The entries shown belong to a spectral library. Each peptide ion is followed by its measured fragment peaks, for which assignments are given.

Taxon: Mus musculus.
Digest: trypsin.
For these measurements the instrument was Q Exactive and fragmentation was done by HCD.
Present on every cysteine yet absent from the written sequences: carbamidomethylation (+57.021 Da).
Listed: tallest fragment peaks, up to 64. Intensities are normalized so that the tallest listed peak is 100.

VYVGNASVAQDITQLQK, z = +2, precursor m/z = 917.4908
136.076 : 34 = imm. Y
147.113 : 16 = y1+
157.097 : 17 = internal VG
201.125 : 8 = internal DI-CO
205.101 : 23
229.118 : 10 = internal DI
233.096 : 9
235.144 : 56 = a2+
240.134 : 9
242.149 : 9 = internal QL
243.109 : 8 = internal GNA
245.077 : 10
247.104 : 8
258.145 : 9 = y2-NH3+
263.139 : 83 = b2+
271.139 : 12 = internal VGN
275.172 : 13 = y2+
315.131 : 10 = internal AQD
342.177 : 12 = internal VGNA
348.122 : 21
371.154 : 8
376.117 : 12
388.255 : 16 = y3+
419.229 : 8 = b4+
430.245 : 32
440.832 : 8
455.188 : 12
477.165 : 16
501.278 : 25
505.239 : 17
568.273 : 16
587.282 : 14 = b6-NH3+
604.314 : 10 = b6+
608.208 : 9
617.362 : 30 = y5+
651.315 : 11
652.303 : 10
671.273 : 9
673.331 : 15 = b7-H2O+
674.331 : 19
720.345 : 10
730.443 : 10 = y6+
790.375 : 10
800.390 : 96
826.405 : 11
845.461 : 14 = y7+
875.882 : 13
913.473 : 13
973.520 : 25 = y8+
974.536 : 18
1042.520 : 18
1044.566 : 84 = y9+
1143.635 : 22 = y10+
1144.637 : 22 = y10+ isotope
1149.596 : 12
1167.599 : 100
1227.596 : 24
1228.605 : 27
1230.672 : 51 = y11+
1268.644 : 32
1301.703 : 23 = y12+
1415.761 : 14 = y13+
1472.764 : 27 = y14+
1474.754 : 13
ID confidence: 99%